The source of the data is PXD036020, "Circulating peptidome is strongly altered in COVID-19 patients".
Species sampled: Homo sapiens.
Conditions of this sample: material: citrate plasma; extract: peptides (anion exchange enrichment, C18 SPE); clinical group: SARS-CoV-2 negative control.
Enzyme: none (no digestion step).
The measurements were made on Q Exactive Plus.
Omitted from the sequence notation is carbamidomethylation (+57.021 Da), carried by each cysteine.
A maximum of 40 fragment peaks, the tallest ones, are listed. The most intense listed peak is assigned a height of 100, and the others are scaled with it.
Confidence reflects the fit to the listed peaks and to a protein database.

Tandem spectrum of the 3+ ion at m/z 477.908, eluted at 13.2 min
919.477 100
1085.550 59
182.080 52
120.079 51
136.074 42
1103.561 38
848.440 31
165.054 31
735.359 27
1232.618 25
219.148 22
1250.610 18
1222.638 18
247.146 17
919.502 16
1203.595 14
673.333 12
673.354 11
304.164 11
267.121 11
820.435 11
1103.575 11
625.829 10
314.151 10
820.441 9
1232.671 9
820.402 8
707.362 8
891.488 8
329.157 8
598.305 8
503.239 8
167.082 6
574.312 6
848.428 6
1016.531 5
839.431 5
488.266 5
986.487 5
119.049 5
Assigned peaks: 182.080 y1 +Y, 247.146 b2 +VF, 598.305 b5 +VDH, 735.359 b6 +H, 848.440 b7 +L, 919.477 b8 +A, 1016.531 b9 +P, 1103.561 b10 +S, 1250.610 b11 +F, 625.829 b11++, 1085.550 b10-H2O, 1232.618 b11-H2O, 219.148 a2, 707.362 a6, 820.441 a7, 891.488 a8, 1222.638 a11, 503.239 internal DHHL, 120.079 Imm-F, 136.074 Imm-Y
Rank 1: VFVDHHLAPSFY (99%)
Explained intensity: 74%
Bonds covered: 8 of 11
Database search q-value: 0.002
Neutral mass: 1430.702 Da
Stretches of unproven order: V1-F2, V3-H5